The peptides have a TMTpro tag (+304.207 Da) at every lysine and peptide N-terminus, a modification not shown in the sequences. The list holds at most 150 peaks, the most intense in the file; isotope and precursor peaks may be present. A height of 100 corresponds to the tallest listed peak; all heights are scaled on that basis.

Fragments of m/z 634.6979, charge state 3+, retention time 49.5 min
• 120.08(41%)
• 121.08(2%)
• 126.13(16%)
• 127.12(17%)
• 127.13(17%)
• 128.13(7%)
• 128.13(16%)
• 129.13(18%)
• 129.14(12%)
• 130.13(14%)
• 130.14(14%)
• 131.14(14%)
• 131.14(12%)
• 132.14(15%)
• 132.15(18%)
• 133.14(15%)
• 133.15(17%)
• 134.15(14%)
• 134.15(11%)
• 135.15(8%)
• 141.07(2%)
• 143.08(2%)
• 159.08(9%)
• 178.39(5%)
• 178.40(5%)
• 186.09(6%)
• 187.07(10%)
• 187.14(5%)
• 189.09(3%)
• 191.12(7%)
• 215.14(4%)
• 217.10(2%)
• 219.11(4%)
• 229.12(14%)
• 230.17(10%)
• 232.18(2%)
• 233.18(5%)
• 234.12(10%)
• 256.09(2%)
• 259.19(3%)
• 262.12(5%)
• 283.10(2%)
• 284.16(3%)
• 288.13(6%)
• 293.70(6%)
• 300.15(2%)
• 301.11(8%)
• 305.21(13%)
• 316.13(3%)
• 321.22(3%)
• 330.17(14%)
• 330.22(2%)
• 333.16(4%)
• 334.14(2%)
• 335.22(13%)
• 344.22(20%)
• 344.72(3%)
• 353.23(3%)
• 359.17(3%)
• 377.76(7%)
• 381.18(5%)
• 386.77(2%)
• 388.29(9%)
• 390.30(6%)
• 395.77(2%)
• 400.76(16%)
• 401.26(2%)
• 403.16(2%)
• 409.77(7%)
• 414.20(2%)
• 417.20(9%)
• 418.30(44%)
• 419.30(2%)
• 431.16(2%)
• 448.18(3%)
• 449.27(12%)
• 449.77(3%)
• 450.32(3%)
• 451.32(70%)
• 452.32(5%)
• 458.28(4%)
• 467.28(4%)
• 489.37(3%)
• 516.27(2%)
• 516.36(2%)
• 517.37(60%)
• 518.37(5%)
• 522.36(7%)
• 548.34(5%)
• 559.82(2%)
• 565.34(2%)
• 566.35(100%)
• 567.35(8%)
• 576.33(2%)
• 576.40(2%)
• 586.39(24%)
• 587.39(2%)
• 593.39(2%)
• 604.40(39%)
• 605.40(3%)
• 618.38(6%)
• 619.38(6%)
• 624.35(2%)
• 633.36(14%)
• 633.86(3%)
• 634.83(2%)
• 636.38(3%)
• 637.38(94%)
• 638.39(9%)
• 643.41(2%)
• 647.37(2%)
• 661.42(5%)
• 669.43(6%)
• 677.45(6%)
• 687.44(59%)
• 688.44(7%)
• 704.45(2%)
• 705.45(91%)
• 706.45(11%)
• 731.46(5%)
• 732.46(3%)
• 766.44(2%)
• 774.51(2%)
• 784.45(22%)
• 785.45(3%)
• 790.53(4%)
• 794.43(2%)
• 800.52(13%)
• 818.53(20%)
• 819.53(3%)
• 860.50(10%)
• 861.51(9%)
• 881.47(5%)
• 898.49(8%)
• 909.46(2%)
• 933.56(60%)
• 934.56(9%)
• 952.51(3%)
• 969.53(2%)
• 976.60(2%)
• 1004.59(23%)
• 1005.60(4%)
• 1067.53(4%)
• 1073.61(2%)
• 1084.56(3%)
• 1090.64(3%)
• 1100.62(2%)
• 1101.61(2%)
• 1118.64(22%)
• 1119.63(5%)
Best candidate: LVSTIDANFADK (99%)
Elemental formula: C73[13C]14H142N16[15N]4O26
Share of listed intensity explained: 82%
Neutral mass: 1901.072 Da
Residues the ladder does not order: none
Assignments: y1 at 451.32 | y2 at 566.35 | y3 at 637.38 | y4 at 784.45 | y5 at 898.49 | y6 at 969.53 | y7 at 1084.56 | b1 at 418.30 | b2 at 517.37 | b3 at 604.40 | b4 at 705.45 | b5 at 818.53 | b6 at 933.56 | b7 at 1004.59 | b8 at 1118.64 | y2-H2O at 548.34 | y3-H2O at 619.38 | y4-H2O at 766.44 | y5-NH3 at 881.47 | y6-NH3 at 952.51 | y7-NH3 at 1067.53 | b3-H2O at 586.39 | b4-H2O at 687.44 | b5-H2O at 800.52 | b8-H2O at 1100.62 | b8-NH3 at 1101.61 | a1 at 390.30 | a2 at 489.37 | a3 at 576.40 | a4 at 677.45 | a5 at 790.53 | a7 at 976.60 | a8 at 1090.64 | DA-CO internal at 159.08 | AN internal at 186.09 | DA internal at 187.07 | TI-CO internal at 187.14 | ST internal at 189.09 | FA-CO internal at 191.12 | TI internal at 215.14 | FA internal at 219.11 | ID internal at 229.12 | NF-CO internal at 234.12 | NF internal at 262.12 | IDA internal at 300.15 | DAN internal at 301.11 | TID internal at 330.17 | ANF internal at 333.16 | FAD internal at 334.14 | IDAN internal at 414.20 | STID internal at 417.20 | DANF internal at 448.18 | imm(F) at 120.08 | whole tag at 305.21 | reporter ion at 126.13 | reporter ion at 127.12 | reporter ion at 127.13 | reporter ion at 128.13 | reporter ion at 128.13 | reporter ion at 129.13 | reporter ion at 129.14 | reporter ion at 130.13 | reporter ion at 130.14 | reporter ion at 131.14 | reporter ion at 131.14 | reporter ion at 132.14 | reporter ion at 132.15 | reporter ion at 133.14 | reporter ion at 133.15 | reporter ion at 134.15 | reporter ion at 134.15 | reporter ion at 135.15 | imm(F) 13C at 121.08 | b1 13C at 419.30 | y1 13C at 452.32 | b2 13C at 518.37 | y2 13C at 567.35 | b3-H2O 13C at 587.39 | b3 13C at 605.40 | y3 13C at 638.39 | b4-H2O 13C at 688.44 | b4 13C at 706.45 | y4 13C at 785.45 | b5 13C at 819.53 | b6 13C at 934.56 | b7 13C at 1005.60 | b8 13C at 1119.63

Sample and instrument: The sample under study is from Saccharomyces cerevisiae. The study profiles proteome and phosphoproteome changes during S-phase progression and mitotic arrest in budding yeast. Triplicate cultures were synchronized in G1 with alpha factor and released into fresh medium (harvested at 30 and 40 min, early and late S-phase) or into nocodazole (harvested at 90 min, mitotic arrest). Samples were multiplexed with TMT isobaric tags. Sample details: strain: W303; material: cells; genotype: wild type; medium: YEPD (yeast extract, peptone, glucose); method: TMT isobaric labelling. Digestion: trypsin. Fragmented by HCD.